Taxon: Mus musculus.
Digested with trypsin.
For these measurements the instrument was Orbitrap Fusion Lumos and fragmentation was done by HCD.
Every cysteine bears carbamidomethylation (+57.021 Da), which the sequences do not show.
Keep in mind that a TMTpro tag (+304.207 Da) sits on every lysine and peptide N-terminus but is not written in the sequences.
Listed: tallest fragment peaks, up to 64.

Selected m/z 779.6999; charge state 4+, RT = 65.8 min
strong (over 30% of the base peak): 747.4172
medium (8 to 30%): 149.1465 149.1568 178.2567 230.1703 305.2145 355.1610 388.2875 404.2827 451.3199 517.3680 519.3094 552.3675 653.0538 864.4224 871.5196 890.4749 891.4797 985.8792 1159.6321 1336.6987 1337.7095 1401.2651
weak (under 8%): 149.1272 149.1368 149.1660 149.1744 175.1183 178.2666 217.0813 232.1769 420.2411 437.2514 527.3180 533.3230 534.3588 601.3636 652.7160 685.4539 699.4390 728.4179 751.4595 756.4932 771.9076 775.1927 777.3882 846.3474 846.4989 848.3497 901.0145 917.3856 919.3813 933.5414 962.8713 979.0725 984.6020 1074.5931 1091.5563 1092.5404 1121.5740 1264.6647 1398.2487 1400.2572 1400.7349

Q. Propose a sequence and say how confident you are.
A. {"VDTEDVEKKPESFFTK": "confident, 99%"}

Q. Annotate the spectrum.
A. 305.21 tag ion; 404.28 b1; 451.32 y1; 519.31 b2; 534.36 y2-H2O; 552.37 y2; 653.05 b9³⁺; 699.44 y3; 728.42 b11³⁺; 751.46 y11³⁺; 775.19 parent-H2O⁴⁺; 846.50 y4; 864.42 b5; 933.54 y5; 979.07 b9²⁺; 1092.54 b7; 1159.63 y7

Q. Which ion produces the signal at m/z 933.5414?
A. That peak, m/z 933.5414, is y5: the last 5 residues (SFFTK), charge 1+.

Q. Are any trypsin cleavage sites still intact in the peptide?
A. 1 missed: after K8.